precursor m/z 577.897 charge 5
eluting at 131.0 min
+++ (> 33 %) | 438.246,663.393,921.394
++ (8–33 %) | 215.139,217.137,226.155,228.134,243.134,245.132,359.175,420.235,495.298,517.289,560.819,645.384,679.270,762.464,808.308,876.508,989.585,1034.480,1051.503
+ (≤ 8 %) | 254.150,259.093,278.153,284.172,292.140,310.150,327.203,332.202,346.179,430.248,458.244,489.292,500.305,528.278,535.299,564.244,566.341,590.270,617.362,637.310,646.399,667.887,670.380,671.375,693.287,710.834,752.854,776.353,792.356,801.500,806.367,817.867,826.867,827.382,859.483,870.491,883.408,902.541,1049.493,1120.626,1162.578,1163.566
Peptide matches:
  LEERYDDLKEEMTLMLNVPKPGHK [very high]
Chemical formula: C126H205N33O40S2
Monoisotopic mass: 2884.4463 Da
Explained intensity: 77%
Species: Mus musculus
Fragment ions:
215.139,a2
217.137,int. LM-28
226.155,int. PK
228.134,int. LN
243.134,b2
245.132,int. LM
259.093,int. EE
284.172,y2
292.140,int. PGH
327.203,int. LNV
332.202,y6^2+
346.179,b5^2+
359.175,int. MLN
420.235,y4-18
430.248,y8-17^2+
438.246,y4
458.244,int. MLNV
495.298,y9^2+
517.289,int. PKPGH
528.278,b4
560.819,y10^2+
564.244,int. ERYD
566.341,y5
617.362,y11^2+
637.310,b10-18^2+
663.393,y6
667.887,y12^2+
710.834,b11^2+
762.464,y7
776.353,b12^2+
806.367,b6
817.867,b13-18^2+
859.483,y8-17
876.508,y8
921.394,b7
989.585,y9
1034.480,b8
1120.626,y10
1162.578,b9

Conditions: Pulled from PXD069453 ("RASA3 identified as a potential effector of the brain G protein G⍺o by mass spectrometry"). The sample originates from Mus musculus. Experimental condition: material: whole brain lysate immunoprecipitate; treatment: anti-Gαo IP, GDP; dose: 100 µM nucleotide; extract: gel plug in-gel tryptic digest. Digestion protease: trypsin. These are HCD spectra acquired on Q Exactive Plus.